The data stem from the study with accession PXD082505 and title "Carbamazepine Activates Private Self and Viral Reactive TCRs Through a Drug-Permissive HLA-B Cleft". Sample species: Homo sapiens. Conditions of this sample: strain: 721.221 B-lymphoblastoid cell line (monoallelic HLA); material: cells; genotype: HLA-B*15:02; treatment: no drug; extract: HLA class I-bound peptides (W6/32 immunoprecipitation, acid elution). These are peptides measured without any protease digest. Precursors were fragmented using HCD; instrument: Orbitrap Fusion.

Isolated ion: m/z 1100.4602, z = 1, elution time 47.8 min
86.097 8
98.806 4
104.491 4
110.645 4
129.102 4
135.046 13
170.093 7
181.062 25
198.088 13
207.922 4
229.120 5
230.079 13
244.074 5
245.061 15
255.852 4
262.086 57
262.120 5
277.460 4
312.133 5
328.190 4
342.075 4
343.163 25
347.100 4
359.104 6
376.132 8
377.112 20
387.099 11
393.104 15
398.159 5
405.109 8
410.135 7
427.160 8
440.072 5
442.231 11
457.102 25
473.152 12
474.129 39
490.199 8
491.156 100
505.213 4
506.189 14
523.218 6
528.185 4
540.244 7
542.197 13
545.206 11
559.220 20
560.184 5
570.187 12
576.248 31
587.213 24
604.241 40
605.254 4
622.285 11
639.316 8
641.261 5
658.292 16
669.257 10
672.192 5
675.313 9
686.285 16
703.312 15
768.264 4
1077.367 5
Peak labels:
398.159 → y3 +SEY
262.086 → b2 +NM(ox)
376.132 → b3 +N
491.156 → b4 +D
604.241 → b5 +L
703.312 → b6 +V
198.088 → b2-CH4SO
312.133 → b3-CH4SO
427.160 → b4-CH4SO
473.152 → b4-H2O
474.129 → b4-NH3
540.244 → b5-CH4SO
587.213 → b5-NH3
639.316 → b6-CH4SO
686.285 → b6-NH3
576.248 → a5
675.313 → a6
328.190 → internal DLV
343.163 → internal NDL
377.112 → internal M(ox)ND
442.231 → internal NDLV
490.199 → internal M(ox)NDL
86.097 → immonium L/I
Best match: NM(ox)NDLVSEY
Chance of being right: 99%
Formula: C45H69N11O19S
Calculated monoisotopic mass: 1099.4492 Da
Precursor error: +3.4 ppm
Backbone bonds with an ion: 5 of 8
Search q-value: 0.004
Measured neutral mass: 1099.453 Da